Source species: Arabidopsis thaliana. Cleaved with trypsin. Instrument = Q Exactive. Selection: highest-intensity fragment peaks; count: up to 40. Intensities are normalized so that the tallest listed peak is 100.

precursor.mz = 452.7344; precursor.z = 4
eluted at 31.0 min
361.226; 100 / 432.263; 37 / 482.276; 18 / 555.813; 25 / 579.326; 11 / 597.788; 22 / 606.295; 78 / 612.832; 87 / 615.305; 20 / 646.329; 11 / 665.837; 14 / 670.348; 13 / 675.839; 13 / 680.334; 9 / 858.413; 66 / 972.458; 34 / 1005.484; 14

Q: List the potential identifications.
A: EKNPDNFRLDFAVSR, 99%

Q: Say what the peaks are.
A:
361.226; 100 [y3] / 432.263; 37 [y4] / 482.276; 18 [y8(2+)] / 555.813; 25 [y9(2+)] / 579.326; 11 [y5] / 597.788; 22 [n/a] / 606.295; 78 [b10-H2O(2+)] / 612.832; 87 [y10(2+)] / 615.305; 20 [b10(2+)] / 646.329; 11 [n/a] / 665.837; 14 [n/a] / 670.348; 13 [y11(2+)] / 675.839; 13 [n/a] / 680.334; 9 [b11-NH3(2+)] / 858.413; 66 [n/a] / 972.458; 34 [n/a] / 1005.484; 14 [n/a]

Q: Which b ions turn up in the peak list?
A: b10.

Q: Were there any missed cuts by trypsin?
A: The sequence shows 2: after K2 and R8.

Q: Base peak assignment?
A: m/z 361.226, ion y3, the last 3 residues (VSR), charge 1+.